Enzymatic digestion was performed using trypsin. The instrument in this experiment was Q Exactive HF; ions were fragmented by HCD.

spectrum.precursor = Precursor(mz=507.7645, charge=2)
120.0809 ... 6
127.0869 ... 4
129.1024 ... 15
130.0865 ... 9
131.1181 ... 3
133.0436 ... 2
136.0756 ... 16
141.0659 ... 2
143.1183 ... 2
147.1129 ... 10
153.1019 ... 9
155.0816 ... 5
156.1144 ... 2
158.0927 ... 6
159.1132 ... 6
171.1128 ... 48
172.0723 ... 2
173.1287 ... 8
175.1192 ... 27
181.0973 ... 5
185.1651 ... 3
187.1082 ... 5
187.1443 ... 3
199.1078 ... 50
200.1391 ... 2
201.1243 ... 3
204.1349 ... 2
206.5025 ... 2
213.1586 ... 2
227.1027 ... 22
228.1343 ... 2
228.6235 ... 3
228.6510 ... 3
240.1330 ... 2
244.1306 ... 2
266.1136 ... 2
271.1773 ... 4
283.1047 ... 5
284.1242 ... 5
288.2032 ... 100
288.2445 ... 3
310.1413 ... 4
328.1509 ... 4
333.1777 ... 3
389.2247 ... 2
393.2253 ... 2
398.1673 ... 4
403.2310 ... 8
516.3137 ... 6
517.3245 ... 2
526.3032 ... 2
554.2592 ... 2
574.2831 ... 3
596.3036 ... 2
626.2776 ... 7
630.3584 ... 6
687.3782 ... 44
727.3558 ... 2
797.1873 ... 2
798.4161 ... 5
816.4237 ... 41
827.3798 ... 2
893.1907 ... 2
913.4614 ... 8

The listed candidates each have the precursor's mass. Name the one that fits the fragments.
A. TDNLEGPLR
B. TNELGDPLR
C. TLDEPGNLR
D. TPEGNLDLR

D, that is, TPEGNLDLR.

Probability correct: 99%
Assigned peaks: 288.2032 [y2], 199.1078 [b2], 171.1128 [a2], 687.3782 [y6], 816.4237 [y7], 175.1192 [y1], 227.1027 [PE internal], 403.2310 [y3], 626.2776 [PEGNLD internal], 630.3584 [y5], 158.0927 [y1-NH3], 516.3137 [y4], 798.4161 [y7-H2O], 181.0973 [b2-H2O], 284.1242 [PEG internal], 310.1413 [b3-H2O], 328.1509 [b3], 398.1673 [PEGN internal], 271.1773 [y2-NH3], 172.0723 [GN internal], 266.1136 [PEG-H2O internal], 200.1391 [NL-CO internal], 228.1343 [NL internal]